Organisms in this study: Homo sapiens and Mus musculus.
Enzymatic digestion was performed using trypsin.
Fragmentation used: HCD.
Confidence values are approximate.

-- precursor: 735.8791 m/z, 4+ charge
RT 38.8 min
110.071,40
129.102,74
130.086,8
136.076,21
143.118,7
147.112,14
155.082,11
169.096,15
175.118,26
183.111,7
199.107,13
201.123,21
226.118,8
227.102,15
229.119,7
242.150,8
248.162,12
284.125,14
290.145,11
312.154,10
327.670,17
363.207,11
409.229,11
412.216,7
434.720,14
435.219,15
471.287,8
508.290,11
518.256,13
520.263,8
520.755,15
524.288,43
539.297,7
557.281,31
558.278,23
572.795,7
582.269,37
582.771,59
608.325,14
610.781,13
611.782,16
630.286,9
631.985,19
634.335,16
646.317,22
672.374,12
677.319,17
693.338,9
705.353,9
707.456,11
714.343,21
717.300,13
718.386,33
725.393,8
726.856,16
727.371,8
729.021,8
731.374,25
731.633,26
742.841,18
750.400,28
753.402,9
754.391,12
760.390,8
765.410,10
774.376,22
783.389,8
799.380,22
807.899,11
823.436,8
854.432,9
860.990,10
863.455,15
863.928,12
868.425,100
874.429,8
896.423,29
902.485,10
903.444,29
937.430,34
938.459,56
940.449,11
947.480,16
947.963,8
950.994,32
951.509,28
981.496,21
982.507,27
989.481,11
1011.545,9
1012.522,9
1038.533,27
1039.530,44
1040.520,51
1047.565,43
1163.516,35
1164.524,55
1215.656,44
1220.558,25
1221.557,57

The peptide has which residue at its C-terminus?
Lysine, i.e. K.

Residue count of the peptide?
Number of residues: 27.

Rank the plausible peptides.
1) KSQESLTEHPSEMLKPAPSISSISQTK (99%)

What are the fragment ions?
110.07: imm. H | 129.10: y1-H2O | 130.09: y1-NH3 | 147.11: y1 | 199.11: b2-NH3 | 248.16: y2 | 520.76: b9++ | 524.29: y10++ | 608.33: y12++ | 631.99: b17+++ | 634.34: y18+++ | 672.37: y13++ | 677.32: b12++ | 693.34: b19+++ | 731.37: prec-H2O++++ | 731.63: prec-NH3++++ | 742.84: b13++ | 750.40: y7 | 799.38: b14++ | 823.44: y23+++ | 854.43: b15-H2O++ | 902.49: y17++ | 903.44: b8 | 938.46: b17-H2O++ | 947.48: b17++ | 950.99: y18++ | 1039.53: b19++ | 1040.52: b9 | 1047.57: y10 | 1215.66: y12

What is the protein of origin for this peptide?
Neurobeachin (Nbea, Q9EPN1, Mus musculus), residues 1703 to 1729.

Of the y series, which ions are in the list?
y1, y2, y7, y10, y12, y13, y17, y18 and y23.